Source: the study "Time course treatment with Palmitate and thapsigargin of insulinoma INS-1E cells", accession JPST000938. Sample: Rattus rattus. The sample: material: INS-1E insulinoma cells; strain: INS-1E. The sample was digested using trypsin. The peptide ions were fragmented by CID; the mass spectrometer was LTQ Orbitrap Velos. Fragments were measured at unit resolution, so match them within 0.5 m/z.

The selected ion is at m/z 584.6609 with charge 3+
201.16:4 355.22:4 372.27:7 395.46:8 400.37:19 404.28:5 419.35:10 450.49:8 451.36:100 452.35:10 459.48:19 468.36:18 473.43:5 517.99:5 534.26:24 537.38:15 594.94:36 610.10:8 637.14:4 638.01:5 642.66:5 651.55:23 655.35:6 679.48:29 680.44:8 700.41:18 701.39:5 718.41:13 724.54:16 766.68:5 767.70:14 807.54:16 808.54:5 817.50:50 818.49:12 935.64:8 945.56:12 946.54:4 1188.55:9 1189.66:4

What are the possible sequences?
1. (+304.21)-NDPSVQQDIK(+304.21) (99%)

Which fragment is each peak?
400.37 [b5-H2O++] | 404.28 [y4++] | 419.35 [b1] | 451.36 [y1] | 452.35 [y1 iso1] | 459.48 [y5-H2O++] | 468.36 [y5++] | 473.43 [b6++] | 517.99 [y6++] | 534.26 [b2] | 537.38 [b7++] | 594.94 [b8++] | 610.10 [y8++] | 651.55 [b9++] | 679.48 [y3] | 680.44 [y3 iso1] | 700.41 [b4-H2O] | 718.41 [b4] | 807.54 [y4] | 808.54 [y4 iso1] | 817.50 [b5] | 818.49 [b5 iso1] | 935.64 [y5] | 945.56 [b6] | 946.54 [b6 iso1] | 1188.55 [b8] | 1189.66 [b8 iso1]